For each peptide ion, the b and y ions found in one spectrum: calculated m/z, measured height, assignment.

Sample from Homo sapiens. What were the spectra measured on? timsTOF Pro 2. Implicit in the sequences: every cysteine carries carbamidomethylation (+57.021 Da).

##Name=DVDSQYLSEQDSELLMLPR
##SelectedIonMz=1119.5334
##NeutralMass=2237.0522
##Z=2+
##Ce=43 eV
m/z  Intensität  Zuordnung
417.162  10000  b4
871.507  8604  y7
821.368  8486  b7
385.256  8257  y3
516.296  7905  y4
629.380  6045  y5
330.130  5933  b3
708.284  5698  b6
272.172  5347  y2
1201.625  5000  y10
1693.847  4883  y14
545.220  4768  b5
1073.566  4768  y9
1037.442  3838  b9
908.400  3489  b8
958.539  3022  y8
1165.501  2908  b10
742.464  2791  y6
1417.699  2325  y12
1280.528  1279  b11
1496.602  1163  b13

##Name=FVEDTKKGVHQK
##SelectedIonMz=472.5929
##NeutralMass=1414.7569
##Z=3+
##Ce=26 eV
m/z  Intensität  Zuordnung
585.317  10000  y10^2
634.852  7505  y11^2
568.320  2419  y5
696.415  1761  y6
247.144  1470  b2
348.711  1409  y6^2
520.796  1179  y9^2
571.304  1103  b10^2
412.230  1087  y3
463.283  1026  y8^2
635.333  689  b11^2
275.171  643  y2
592.261  597  b5
511.299  521  y4
1169.627  459  y10
925.558  367  y8
824.510  322  y7
1040.585  153  y9

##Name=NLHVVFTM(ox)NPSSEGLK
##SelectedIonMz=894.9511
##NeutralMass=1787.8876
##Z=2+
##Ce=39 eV
m/z  Intensität  Zuordnung
1226.572  10000  y11
1072.524  9077  b9
717.378  7690  y7
563.330  7383  b5
978.456  6924  y9
811.446  5693  b7
1079.504  5386  y10
464.262  4768  b4
710.398  4153  b6
365.193  3999  b3
1325.641  3845  y12

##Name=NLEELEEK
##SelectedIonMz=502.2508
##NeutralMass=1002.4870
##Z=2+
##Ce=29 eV
m/z  Intensität  Zuordnung
776.367  10000  y6
647.325  3838  y5
889.451  3301  y7
486.219  2559  b4
518.282  2323  y4
276.155  1953  y2
357.177  1448  b3
405.198  1448  y3
728.346  909  b6

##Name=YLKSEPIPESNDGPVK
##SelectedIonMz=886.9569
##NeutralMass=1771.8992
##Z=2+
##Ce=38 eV
m/z  Intensität  Zuordnung
831.461  10000  b7
405.250  7583  b3
492.282  7363  b4
845.400  6045  y8
621.324  5386  b5
942.453  2307  y9
1152.589  1099  y11
1368.664  1099  y13

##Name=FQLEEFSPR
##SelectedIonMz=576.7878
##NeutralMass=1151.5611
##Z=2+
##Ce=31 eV
m/z  Intensität  Zuordnung
877.441  10000  y7
764.357  7124  y6
635.315  4268  y5
276.134  3494  b2
506.272  3108  y4
1005.500  2008  y8
359.204  1621  y3
794.372  1062  b6
518.261  869  b4
647.304  830  b5
389.218  792  b3
272.172  521  y2
881.404  232  b7

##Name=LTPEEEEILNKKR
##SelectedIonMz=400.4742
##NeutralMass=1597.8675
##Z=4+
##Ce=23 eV
m/z  Intensität  Zuordnung
545.352  10000  y4
515.306  8970  y8^2
658.436  8970  y5
386.264  8867  y6^2
450.785  7837  y7^2
900.562  7734  y7
431.309  7422  y3
692.875  7114  y11^2
329.722  6289  y5^2
771.520  6187  y6
579.828  5874  y9^2
644.349  5669  y10^2
303.214  4639  y2
441.234  2371  b4